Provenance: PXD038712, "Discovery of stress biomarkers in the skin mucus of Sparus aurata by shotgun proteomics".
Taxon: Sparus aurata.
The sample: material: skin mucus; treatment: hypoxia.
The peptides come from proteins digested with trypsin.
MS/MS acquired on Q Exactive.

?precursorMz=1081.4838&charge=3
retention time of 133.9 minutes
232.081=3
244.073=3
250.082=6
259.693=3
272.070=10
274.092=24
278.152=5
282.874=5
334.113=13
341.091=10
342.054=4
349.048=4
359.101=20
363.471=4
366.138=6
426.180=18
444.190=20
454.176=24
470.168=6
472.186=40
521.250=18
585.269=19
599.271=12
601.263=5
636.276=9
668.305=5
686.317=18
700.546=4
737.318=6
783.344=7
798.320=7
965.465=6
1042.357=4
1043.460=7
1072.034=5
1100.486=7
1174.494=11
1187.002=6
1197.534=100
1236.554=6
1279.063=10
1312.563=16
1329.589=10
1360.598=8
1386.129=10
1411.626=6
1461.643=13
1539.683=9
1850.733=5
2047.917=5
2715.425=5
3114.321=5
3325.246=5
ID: (-17.03)-QC(+57.02)SIITSVTFQSC(+57.02)HAQVDPGPYFDSC(+57.02)VR
Est. probability: 99%
Formula: C139H208N38O46S3
Bonds covered: 14 of 27
Neutral mass: 3241.430 Da
Order not fixed by the main ion series: Q1-C2, S7-A15, P21-Y22, S25-R28
Peak annotations: 1197.534 = y10+, 472.186 = b4+, 454.176 = b4-H2O+, 444.190 = a4+, 359.101 = b3+, 585.269 = b5+, 686.317 = b6+, 521.250 = y4+, 1312.563 = y11+, 599.271 = y10++, 1329.589 = y23++, 1279.063 = y22++, 1386.129 = y24++, 272.070 = b2+, 341.091 = b3-H2O+, 1539.683 = y13+, 636.276 = y5+, 783.344 = y6+, 1043.460 = y8+, 1100.486 = y9+, 1411.626 = y12+, 668.305 = b6-H2O+, 244.073 = a2+